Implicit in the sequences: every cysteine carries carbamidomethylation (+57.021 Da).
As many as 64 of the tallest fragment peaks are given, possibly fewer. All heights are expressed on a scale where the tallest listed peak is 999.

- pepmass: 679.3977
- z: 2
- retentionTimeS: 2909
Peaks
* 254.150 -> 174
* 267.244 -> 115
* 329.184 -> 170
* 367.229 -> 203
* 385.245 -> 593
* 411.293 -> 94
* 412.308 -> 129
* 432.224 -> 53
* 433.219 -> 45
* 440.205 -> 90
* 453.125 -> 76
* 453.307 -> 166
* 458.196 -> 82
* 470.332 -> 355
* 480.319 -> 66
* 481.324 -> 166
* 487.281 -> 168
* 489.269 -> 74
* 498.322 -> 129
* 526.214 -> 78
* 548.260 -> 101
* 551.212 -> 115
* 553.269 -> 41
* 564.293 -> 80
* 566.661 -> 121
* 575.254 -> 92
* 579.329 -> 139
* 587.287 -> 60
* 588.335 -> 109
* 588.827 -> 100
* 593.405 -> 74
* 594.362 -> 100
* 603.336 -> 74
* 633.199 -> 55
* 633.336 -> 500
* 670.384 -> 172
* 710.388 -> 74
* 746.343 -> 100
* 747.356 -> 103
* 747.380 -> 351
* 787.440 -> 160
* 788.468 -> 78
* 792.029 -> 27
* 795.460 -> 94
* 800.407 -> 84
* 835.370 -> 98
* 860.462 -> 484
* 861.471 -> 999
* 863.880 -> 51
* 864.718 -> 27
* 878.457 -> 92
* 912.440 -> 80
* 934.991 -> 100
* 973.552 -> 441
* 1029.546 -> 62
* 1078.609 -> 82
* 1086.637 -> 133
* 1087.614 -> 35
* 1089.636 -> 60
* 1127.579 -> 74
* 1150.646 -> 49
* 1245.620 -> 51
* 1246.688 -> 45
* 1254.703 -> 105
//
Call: LSALIINPDFVR [0.99]
Modified residues: none
Calculated monoisotopic mass: 1356.7765 Da
Share of listed intensity explained: 44%
Backbone bonds with an ion: 6 of 11
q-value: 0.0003
Protein: Ceramide hydroxylase (cerH, A0A0H3C677)
Protein positions: 178-189
Organism: Caulobacter vibrioides
Precursor neutral mass: 1356.781 Da
Annotated peaks: {"633.336": "y5", "747.380": "y6", "860.462": "y7", "973.552": "y8", "487.281": "y8++", "1086.637": "y9", "579.329": "y10++", "385.245": "b4", "498.322": "b5", "254.150": "b3-H2O", "367.229": "b4-H2O", "480.319": "b5-H2O", "593.405": "b6-H2O", "470.332": "a5", "670.384": "precursor-H2O++"}

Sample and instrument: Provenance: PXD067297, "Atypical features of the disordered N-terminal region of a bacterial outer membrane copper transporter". The sample analysed here came from Caulobacter vibrioides NA1000. Conditions of this sample: strain: NA1000; medium: PYE. The peptides come from proteins digested with trypsin. Acquisition instrument: timsTOF Pro.